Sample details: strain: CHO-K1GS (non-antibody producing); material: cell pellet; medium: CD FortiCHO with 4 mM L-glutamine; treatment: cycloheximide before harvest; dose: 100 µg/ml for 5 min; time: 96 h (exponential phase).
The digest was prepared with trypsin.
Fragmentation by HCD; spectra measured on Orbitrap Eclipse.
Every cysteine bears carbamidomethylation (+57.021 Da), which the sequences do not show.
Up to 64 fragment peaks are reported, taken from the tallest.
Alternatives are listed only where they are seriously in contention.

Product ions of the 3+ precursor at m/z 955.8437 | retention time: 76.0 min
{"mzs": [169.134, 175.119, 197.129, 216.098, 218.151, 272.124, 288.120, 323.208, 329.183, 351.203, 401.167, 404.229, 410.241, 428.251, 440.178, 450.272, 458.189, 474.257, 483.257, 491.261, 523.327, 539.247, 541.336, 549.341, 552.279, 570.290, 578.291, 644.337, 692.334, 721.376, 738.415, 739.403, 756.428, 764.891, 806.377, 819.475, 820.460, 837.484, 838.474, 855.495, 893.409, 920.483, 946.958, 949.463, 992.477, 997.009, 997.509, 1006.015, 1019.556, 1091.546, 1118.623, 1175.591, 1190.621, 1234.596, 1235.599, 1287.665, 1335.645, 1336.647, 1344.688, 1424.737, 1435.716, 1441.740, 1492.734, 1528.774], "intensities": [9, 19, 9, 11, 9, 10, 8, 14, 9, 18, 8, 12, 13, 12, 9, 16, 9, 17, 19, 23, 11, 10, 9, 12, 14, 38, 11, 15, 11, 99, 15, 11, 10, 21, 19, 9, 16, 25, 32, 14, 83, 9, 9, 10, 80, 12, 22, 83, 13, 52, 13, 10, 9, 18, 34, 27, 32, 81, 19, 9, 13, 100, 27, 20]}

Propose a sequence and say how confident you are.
{"LVNTLNTVPSLGQSPGPVVVSNNSSTQR": 0.99}

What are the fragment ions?
1441.740: y_14 | 721.376: y_14²⁺ | 1006.015: y_20²⁺ | 893.409: y_8 | 992.477: y_9 | 1091.546: y_10 | 570.290: internal PSLGQS | 838.474: b_8-NH3 | 1287.665: y_12 | 837.484: b_8-H2O | 491.261: y_4 | 997.509: y_20-NH3²⁺ | 764.891: y_15²⁺ | 1528.774: y_15 | 175.119: y_1 | 806.377: y_7 | 1344.688: y_13 | 483.257: internal PSLGQ | 351.203: internal PGPV | 450.272: internal PGPVV | 738.415: b_7-H2O | 644.337: y_12²⁺ | 855.495: b_8 | 410.241: b_4-H2O | 549.341: internal PGPVVV | 997.009: y_20-H2O²⁺ | 428.251: b_4 | 404.229: y_3 | 692.334: y_6 | 739.403: b_7-NH3 | 578.291: y_5 | 216.098: internal NT | 523.327: b_5-H2O | 756.428: b_7 | 541.336: b_5 | 1190.621: y_11 | 169.134: internal VP-CO | 197.129: internal VP | 329.183: internal NTL

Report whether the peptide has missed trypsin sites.
No site was missed.